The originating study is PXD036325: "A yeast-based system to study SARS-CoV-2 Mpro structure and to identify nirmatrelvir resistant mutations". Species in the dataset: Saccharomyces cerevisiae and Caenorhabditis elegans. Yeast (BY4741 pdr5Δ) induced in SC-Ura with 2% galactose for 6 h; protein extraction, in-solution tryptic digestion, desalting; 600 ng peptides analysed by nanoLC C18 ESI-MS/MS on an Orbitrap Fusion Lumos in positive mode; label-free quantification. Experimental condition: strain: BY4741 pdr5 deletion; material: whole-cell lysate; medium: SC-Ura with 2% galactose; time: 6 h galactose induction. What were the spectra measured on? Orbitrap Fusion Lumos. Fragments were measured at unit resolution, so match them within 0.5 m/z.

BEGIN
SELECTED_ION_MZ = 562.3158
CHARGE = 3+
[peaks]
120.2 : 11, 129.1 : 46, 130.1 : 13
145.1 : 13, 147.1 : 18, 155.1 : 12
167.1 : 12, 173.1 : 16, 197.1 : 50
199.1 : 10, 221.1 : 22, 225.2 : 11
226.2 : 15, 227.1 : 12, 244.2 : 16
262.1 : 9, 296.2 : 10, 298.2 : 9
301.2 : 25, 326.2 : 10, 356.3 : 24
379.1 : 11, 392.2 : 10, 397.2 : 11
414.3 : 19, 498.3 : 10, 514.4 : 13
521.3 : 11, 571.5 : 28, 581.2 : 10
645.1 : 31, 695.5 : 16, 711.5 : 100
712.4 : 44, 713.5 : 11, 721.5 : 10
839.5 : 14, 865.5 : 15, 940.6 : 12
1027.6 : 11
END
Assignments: y7 = 711.5; a2 = 197.1; y1-H2O = 129.1; y7 isotope = 712.4; y12++ = 645.1; y11++ = 571.5; y3 = 301.2; y7++ = 356.3; y4 = 414.3; y1 = 147.1; y2 = 244.2; y13++ = 695.5; y2-H2O = 226.2; y8 = 839.5; y10++ = 514.4; y9 = 940.6; y10 = 1027.6; b4-H2O = 379.1; b4 = 397.2; b2 = 225.2; b3 = 296.2; b14++ = 721.5
Top candidate: (-h2o)-EIATFNSTKPTVLGPK, probability 99%
Modifications: dehydration on the N-terminus
Elemental formula: C77H125N19O23
Theoretical neutral mass: 1683.9196 Da
Explained intensity: 72%